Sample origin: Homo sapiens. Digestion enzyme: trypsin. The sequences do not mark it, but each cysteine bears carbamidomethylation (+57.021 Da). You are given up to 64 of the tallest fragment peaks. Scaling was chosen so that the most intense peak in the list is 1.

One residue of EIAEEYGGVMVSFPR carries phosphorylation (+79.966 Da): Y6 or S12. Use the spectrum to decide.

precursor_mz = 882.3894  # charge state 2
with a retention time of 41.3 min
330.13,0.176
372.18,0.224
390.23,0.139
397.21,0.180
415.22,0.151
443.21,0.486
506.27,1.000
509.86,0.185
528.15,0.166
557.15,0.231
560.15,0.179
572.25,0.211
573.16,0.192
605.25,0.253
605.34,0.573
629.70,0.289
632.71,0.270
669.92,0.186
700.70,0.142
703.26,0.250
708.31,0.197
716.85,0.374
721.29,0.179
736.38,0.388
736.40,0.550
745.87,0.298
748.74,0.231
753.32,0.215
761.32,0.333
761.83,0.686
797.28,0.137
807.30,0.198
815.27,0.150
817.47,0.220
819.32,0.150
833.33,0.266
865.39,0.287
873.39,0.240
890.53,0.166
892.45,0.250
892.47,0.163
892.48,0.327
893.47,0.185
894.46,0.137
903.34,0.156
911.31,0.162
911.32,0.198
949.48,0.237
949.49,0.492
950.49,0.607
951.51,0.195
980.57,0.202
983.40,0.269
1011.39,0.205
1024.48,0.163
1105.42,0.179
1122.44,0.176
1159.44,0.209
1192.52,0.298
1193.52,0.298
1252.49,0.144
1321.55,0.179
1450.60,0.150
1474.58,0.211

Placement on Y6 fits y(4) at 506.27, y(5) at 605.34 and y(9) at 949.49; placement on S12 does not. The location is Y6: EIAEEY[+79.9663]GGVMVSFPR.

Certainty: very strong, 99%
Assigned peaks: 330.13 [internal AEE] | 415.22 [a(4)] | 443.21 [b(4)] | 506.27 [y(4)] | 572.25 [b(5)] | 573.16 [internal AEEY[+79.9663]] | 605.34 [y(5)] | 736.38 [y(6)] | 761.32 [y(13) 2+] | 797.28 [b(6)-H2O] | 815.27 [b(6)] | 873.39 [parent-H2O 2+] | 892.47 [y(8)] | 893.47 [y(8) M+1] | 911.32 [b(8)-H2O] | 949.49 [y(9)] | 1159.44 [b(10)] | 1192.52 [y(10)] | 1193.52 [y(10) M+1] | 1321.55 [y(11)] | 1450.60 [y(12)] | 1474.58 [b(13)-H2O]